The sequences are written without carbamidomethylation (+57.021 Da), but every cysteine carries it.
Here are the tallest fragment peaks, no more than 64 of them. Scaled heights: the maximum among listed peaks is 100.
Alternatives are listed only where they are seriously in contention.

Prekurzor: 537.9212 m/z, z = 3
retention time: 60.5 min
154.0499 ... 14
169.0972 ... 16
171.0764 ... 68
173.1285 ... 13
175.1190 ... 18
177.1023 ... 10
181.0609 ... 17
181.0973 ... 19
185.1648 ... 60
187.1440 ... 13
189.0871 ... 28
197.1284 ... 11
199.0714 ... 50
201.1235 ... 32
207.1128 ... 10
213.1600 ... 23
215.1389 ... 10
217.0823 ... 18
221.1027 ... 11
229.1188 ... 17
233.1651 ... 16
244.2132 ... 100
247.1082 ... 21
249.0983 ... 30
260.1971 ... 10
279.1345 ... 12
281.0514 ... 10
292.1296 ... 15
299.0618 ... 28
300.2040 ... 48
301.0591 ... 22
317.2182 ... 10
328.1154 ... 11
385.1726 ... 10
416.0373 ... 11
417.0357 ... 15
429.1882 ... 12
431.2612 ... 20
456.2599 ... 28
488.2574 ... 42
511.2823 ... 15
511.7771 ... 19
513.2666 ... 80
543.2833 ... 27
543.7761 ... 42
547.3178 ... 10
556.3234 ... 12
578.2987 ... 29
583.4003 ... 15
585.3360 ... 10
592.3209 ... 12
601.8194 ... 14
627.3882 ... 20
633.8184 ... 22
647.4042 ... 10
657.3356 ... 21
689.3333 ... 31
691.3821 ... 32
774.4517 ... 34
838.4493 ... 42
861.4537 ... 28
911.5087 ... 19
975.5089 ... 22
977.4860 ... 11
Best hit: ESEYQHFLM(+15.99)NGLK
Assignment confidence: confident
Modifications: oxidation on M9 | Intensity explained: 34% | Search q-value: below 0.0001 | Protein: WH2 domain-containing protein (EHI_016130, C4MAN6)
Marked peaks: a2 (189.0871) | b2-H2O (199.0714) | b2 (217.0823) | y2 (260.1971) | y3 (317.2182) | b3-H2O (328.1154) | internal YQH (429.1882) | y4 (431.2612) | y8-CH4SO++ (456.2599) | y8++ (488.2574) | y9-NH3++ (543.7761) | y5 (578.2987) | y10-CH4SO++ (601.8194) | y10++ (633.8184) | y11-H2O++ (689.3333) | y6 (691.3821) | y7-CH4SO (774.4517) | y7 (838.4493) | y8-CH4SO (911.5087) | y8 (975.5089)

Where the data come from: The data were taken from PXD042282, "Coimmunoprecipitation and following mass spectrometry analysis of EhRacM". The sample derives from Entamoeba histolytica HM-1:IMSS. Recorded for this sample: strain: HM-1:IMSS; material: trophozoites; genotype: HA-EhRacM overexpression; treatment: DSP crosslinking; medium: BIS medium; extract: anti-HA co-immunoprecipitation eluate. Enzyme: trypsin. The mass spectrometer used for acquisition was Orbitrap Fusion Lumos.